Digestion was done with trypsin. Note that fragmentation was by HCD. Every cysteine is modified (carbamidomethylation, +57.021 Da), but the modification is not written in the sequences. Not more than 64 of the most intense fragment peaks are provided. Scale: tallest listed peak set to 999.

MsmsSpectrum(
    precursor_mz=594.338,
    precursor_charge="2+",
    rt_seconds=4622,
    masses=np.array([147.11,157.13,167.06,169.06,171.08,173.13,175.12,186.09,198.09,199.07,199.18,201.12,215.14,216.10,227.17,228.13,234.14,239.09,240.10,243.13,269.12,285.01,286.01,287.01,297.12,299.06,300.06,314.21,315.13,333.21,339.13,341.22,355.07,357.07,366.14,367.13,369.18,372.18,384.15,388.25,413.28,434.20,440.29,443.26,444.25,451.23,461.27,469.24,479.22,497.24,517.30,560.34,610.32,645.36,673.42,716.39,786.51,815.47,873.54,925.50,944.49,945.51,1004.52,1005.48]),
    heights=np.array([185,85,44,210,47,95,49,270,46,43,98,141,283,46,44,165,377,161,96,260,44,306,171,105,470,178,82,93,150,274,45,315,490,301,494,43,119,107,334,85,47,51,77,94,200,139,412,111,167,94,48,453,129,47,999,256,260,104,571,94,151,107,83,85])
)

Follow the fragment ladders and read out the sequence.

The precursor ion at m/z 594.338 carries charge 2+, so its neutral mass is 1186.661 Da.

Here is the y series, read from the C-terminus and starting from water plus a proton (19.018):
y1 147.11: +128.09 = K
y2 234.14: +87.03 = S
y3 333.21: +99.07 = V
y4 461.27: +128.06 = Q
y5 560.34: +99.07 = V
y6 673.42: +113.08 = L/I
y7 786.51: +113.09 = L/I
y8 873.54: +87.03 = S
From the last y ion to the intact peptide (MH+): 314.13 = a gap that may be Q + W (this step gives no order)

Putting the steps together: {314.13}SLLVQVSK. This is not a full sequence. Mass does not tell L from I, so L stands for either.

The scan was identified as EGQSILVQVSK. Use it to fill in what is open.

314.13 = EGQ (calculated 314.123)
Calculated mass 1186.656 Da; observed 1186.661 Da.

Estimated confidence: high, 99%
Peak labels:
y1 +K: 147.11
y2 +S: 234.14
y3 +V: 333.21
y4 +Q: 461.27
y5 +V: 560.34
y6 +L: 673.42
y7 +I: 786.51
y8 +S: 873.54
b3 +EGQ: 315.13
y4-H2O: 443.26
y4-NH3: 444.25
b2-H2O: 169.06
b3-H2O: 297.12
b4-H2O: 384.15
b5-H2O: 497.24
b6-H2O: 610.32
internal SI-CO: 173.13
internal GQ: 186.09
internal QS-H2O: 198.09
internal IL-CO: 199.18
internal SI: 201.12
internal QS: 216.10
internal IL: 227.17
internal VQ: 228.13
internal SIL: 314.21
internal LVQ: 341.22
internal SILV: 413.28
internal LVQV: 440.29